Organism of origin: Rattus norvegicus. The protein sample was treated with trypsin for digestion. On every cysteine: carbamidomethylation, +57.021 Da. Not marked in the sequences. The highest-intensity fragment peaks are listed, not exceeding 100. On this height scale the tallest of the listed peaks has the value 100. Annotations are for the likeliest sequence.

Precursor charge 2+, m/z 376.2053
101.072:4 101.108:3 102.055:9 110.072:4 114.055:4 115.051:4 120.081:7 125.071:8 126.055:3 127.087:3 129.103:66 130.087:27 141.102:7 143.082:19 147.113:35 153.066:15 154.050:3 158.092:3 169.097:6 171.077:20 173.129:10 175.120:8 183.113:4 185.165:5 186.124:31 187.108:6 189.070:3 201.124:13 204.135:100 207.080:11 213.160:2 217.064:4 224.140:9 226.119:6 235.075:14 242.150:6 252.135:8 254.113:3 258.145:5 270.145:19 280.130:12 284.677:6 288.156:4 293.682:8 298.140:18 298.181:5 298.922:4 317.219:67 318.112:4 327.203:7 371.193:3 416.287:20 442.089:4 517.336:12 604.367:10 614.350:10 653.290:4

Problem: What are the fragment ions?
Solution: 101.108 K immonium, 129.103 y(1)-18, 130.087 y(1)-17, 147.113 y(1), 171.077 b(2)-64, 173.129 TV-28 internal, 183.113 TV-18 internal, 185.165 VL-28 internal, 186.124 y(2)-18, 187.108 y(2)-17, 201.124 TV internal, 204.135 y(2), 207.080 a(2), 213.160 VL internal, 217.064 b(2)-18, 235.075 b(2), 270.145 STV-18 internal, 288.156 STV internal, 293.682 y(6)-18^2+, 317.219 y(3), 318.112 b(3)-18, 371.193 b(4)-64, 416.287 y(4), 517.336 y(5), 604.367 y(6)

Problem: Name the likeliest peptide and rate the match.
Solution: M[+15.9949]STVLGK (confidence 99%)

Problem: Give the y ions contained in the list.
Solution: y1, y2, y3, y4, y5 and y6.

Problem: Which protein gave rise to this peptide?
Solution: Inducible T-cell co-stimulator ligand (Icoslg, F1LVL2), residues 124 to 130; the same sequence is also encoded elsewhere (other genes: 1).

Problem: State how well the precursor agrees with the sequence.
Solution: The m/z should be 376.2046 in theory, so the error is +2.0 ppm.